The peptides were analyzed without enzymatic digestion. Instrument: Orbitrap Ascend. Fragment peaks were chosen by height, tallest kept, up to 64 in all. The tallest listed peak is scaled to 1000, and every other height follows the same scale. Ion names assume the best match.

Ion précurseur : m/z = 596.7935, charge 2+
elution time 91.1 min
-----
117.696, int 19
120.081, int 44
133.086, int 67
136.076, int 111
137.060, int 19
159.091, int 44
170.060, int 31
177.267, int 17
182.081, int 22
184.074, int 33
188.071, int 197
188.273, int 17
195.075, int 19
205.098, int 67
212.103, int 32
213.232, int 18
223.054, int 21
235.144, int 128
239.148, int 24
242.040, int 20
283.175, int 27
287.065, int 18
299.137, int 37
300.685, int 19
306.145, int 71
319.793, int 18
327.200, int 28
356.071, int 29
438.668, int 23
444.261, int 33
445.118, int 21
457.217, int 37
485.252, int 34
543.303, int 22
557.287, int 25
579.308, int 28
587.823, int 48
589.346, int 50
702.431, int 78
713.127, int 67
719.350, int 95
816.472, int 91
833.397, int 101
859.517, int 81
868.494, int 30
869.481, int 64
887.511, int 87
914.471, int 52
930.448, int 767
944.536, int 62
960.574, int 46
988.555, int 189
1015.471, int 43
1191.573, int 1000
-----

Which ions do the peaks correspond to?
Imm-F (120.08) | Imm-Y (136.08) | y1 (182.08) | a2 (235.14) | internal PNS (299.14) | y3 (485.25) | y5 (719.35) | y6 (833.40) | y7 (930.45)

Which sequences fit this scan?
VYPNSFFRY (99%)

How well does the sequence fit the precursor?
Referenced to the computed m/z of 596.7929, the error is +1.0 ppm.

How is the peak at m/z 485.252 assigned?
It is y3 at m/z 485.252: the last 3 residues (FRY), charge 1+.